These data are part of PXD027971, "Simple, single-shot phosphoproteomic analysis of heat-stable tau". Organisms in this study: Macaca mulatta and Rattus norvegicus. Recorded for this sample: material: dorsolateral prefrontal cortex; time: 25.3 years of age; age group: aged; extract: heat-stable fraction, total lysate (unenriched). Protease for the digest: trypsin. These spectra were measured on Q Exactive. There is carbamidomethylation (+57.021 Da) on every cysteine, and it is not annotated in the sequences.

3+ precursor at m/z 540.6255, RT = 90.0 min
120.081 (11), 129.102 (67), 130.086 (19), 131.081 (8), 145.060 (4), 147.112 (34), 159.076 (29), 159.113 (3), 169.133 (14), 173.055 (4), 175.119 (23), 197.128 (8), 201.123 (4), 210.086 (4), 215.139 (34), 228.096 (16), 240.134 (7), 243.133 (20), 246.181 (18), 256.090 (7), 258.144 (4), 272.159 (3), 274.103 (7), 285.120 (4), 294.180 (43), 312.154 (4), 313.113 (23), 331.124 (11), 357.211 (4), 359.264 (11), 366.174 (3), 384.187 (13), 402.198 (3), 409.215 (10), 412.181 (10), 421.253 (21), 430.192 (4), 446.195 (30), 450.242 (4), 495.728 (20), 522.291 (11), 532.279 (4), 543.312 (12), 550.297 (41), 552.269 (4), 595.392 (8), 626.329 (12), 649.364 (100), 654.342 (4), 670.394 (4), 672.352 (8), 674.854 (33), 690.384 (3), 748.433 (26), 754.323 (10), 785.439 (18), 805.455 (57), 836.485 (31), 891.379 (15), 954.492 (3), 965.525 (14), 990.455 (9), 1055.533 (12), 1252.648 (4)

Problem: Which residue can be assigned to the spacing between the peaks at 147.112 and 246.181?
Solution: The interval measures 99.069 and matches valine (V), residue mass 99.068.

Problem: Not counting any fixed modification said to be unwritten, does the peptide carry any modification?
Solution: Yes, this peptide has deamidation on N10.

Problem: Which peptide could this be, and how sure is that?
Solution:
1. TGLPPVTDEN[Deamidated]HVIVK (95%)

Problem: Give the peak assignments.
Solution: y1-H2O at 129.102, y1 at 147.112, y12^2+ at 674.854, b2 at 159.076, y1-NH3 at 130.086, y2 at 246.181, y9 at 1055.533, y11^2+ at 626.329, y3 at 359.264, a2 at 131.081, y5 at 595.392, y12^3+ at 450.242, b3 at 272.159, y8 at 954.492